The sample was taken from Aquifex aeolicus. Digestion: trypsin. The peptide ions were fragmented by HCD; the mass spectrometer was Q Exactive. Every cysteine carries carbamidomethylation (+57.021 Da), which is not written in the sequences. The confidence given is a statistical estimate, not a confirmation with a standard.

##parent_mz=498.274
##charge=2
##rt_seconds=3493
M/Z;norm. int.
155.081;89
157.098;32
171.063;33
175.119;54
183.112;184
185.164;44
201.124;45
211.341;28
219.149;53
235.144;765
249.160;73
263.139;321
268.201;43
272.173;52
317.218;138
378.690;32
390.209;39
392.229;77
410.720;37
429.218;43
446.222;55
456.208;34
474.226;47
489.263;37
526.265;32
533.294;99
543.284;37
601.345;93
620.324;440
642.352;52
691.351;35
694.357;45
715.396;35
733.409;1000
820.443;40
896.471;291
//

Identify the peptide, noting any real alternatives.
VYLSSEGIK
Confidence: high, 99%

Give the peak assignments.
internal-LS-18 = 183.112, internal-LS = 201.124, a2 = 235.144, b2 = 263.139, y3 = 317.218, parent-18^2+ = 489.263, y5 = 533.294, y6 = 620.324, y7-18 = 715.396, y7 = 733.409, y8 = 896.471

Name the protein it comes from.
Uncharacterized protein aq_755 (aq_755, O66957), residues 93 to 101.

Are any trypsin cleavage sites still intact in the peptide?
None.